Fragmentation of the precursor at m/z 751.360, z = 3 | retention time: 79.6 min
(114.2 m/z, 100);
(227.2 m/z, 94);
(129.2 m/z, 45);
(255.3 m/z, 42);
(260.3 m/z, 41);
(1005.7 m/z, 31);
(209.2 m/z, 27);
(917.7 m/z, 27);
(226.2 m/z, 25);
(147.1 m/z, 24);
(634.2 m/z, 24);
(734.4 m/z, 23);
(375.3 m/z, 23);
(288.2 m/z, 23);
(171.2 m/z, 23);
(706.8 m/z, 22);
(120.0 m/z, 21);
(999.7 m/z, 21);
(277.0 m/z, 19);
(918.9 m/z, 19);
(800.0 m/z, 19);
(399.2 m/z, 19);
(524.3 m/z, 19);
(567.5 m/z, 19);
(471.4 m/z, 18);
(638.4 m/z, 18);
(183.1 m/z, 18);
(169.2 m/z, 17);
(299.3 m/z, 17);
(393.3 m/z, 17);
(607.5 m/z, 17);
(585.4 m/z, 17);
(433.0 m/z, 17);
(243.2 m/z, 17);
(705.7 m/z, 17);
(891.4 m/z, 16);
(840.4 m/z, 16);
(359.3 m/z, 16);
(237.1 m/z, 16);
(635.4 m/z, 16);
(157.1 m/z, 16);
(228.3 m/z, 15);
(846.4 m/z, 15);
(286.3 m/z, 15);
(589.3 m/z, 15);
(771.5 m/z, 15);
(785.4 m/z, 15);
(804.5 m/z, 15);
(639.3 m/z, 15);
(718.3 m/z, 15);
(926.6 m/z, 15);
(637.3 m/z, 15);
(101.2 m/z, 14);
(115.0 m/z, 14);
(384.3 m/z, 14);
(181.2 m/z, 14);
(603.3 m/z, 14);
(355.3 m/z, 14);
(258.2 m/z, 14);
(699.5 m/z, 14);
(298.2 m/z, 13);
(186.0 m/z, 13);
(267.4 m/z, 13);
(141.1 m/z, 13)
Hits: {"(ac)-VLESAIANAEHNDGADIDDLK": "85%", "something else": "15%"}
Modifications: acetylation on the N-terminus
Explained intensity: 41%
Stretches of unproven order: V1-L2, A5-N8, A9-D13, G14-A15, I17-D18
Matched peaks: 114.2 [a(1)], 129.2 [y(1)-18], 147.1 [y(1)], 227.2 [a(2)], 255.3 [b(2)], 260.3 [y(2)], 375.3 [y(3)], 384.3 [b(3)], 471.4 [b(4)], 524.3 [b(5)-18], 585.4 [y(5)-18], 603.3 [y(5)], 706.8 [y(13)(2+)], 718.3 [y(6)], 771.5 [y(7)-18], 840.4 [b(8)], 846.4 [y(8)], 999.7 [y(19)(2+)]

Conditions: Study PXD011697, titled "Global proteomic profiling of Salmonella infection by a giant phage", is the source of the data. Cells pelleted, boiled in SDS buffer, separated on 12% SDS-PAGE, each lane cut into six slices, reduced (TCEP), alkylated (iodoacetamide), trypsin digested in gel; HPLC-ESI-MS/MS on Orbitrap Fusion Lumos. The sample: organism: Salmonella enterica serovar Typhimurium; material: cells; medium: M9CA medium with glucose. The proteins underwent trypsin digestion. Spectrometer: Orbitrap Fusion Lumos. Fragment m/z values are accurate only to about 0.5.